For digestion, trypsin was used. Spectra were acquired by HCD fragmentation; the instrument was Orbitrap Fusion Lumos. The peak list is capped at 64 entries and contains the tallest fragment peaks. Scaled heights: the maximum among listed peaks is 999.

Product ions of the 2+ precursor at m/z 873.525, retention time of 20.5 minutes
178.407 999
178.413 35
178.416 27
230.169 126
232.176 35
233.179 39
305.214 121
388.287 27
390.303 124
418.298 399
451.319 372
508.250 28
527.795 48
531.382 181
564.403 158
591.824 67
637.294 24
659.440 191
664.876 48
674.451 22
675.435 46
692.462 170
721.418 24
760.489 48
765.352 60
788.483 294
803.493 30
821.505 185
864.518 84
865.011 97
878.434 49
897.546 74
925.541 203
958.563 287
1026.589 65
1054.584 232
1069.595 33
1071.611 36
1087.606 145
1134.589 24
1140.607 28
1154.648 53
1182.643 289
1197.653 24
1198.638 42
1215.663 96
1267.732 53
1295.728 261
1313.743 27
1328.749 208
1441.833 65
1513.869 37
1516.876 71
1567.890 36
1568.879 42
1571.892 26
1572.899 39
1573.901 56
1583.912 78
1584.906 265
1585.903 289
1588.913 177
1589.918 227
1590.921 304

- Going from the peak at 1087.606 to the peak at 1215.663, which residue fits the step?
  Difference 128.057, in line with glutamine (Q) (residue mass 128.059).

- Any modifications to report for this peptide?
  Yes. Present: a TMTpro tag on the N-terminus and a TMTpro tag on K9.

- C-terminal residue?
  Lysine [K].

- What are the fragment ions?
  451.32  y1 +K(tmtpro)
564.40  y2 +I
692.46  y3 +Q
821.51  y4 +E
958.56  y5 +H
1087.61  y6 +E
1215.66  y7 +Q
1328.75  y8 +L
664.88  y8++
418.30  b1 +(tmtpro)-I
531.38  b2 +L
659.44  b3 +Q
788.48  b4 +E
925.54  b5 +H
1054.58  b6 +E
527.80  b6++
1182.64  b7 +Q
591.82  b7++
1295.73  b8 +I
674.45  y3-H2O
675.44  y3-NH3
803.49  y4-H2O
1069.60  y6-H2O
1197.65  y7-H2O
1198.64  y7-NH3
390.30  a1
760.49  a4
897.55  a5
1026.59  a6
1154.65  a7
1267.73  a8
864.52  precursor-H2O++
865.01  precursor-NH3++
508.25  int LQEH
305.21  tag ion

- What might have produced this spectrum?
    (tmtpro)-ILQEHEQIK(tmtpro) (prob. 99%)

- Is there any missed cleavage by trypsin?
  No.

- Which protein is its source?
  Eukaryotic translation initiation factor 3 subunit A (EIF3A, Q14152), residues 624 to 632.

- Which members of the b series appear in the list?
  b1, b2, b3, b4, b5, b6, b7 and b8.